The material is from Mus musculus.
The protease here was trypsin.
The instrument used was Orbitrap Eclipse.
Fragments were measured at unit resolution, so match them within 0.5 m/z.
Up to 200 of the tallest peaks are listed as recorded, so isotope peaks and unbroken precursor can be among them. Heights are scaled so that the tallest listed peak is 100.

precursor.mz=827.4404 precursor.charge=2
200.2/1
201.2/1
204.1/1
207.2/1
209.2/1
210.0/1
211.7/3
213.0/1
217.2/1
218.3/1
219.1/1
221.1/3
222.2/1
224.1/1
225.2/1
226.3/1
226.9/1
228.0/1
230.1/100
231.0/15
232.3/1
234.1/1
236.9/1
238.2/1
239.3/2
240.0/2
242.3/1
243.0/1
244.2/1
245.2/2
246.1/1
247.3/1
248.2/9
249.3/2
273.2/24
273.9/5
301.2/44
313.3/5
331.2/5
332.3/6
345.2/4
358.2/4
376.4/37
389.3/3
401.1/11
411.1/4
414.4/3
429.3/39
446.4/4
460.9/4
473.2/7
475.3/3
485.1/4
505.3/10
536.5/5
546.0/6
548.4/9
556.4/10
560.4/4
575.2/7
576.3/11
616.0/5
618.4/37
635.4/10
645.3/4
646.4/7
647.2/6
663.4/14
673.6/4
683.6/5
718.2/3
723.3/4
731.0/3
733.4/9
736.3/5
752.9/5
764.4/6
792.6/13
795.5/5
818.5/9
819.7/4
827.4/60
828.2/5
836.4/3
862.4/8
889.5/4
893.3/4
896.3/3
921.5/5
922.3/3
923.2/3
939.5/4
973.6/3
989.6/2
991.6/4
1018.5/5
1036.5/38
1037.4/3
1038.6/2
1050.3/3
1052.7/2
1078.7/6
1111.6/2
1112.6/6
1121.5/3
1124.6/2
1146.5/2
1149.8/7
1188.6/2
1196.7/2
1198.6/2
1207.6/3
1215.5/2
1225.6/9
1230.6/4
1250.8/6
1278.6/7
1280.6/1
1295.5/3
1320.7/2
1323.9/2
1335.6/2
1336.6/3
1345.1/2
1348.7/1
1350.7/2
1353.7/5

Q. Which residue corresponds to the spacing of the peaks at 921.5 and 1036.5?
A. The spacing of 115.0 matches aspartate (D), whose residue mass is 115.0.

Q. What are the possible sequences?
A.
- (tmt)-AQFSEEDLEK(tmt) [0.99]

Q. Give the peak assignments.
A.
y1: 376.4
y2: 505.3
y3: 618.4
y4: 733.4
y5: 862.4
y6: 991.6
y7: 1078.7
y8: 1225.6
y9: 1353.7
b1: 301.2
b2: 429.3
b3: 576.3
b4: 663.4
b5: 792.6
b6: 921.5
b7: 1036.5
b9: 1278.6
y1-H2O: 358.2
y6-H2O: 973.6
y8-H2O: 1207.6
y9-NH3: 1336.6
b4-H2O: 645.3
b4-NH3: 646.4
b7-H2O: 1018.5
a1: 273.2
a3: 548.4
a4: 635.4
a5: 764.4
precursor-H2O++: 818.5
b6 M+1: 922.3
b7 M+1: 1037.4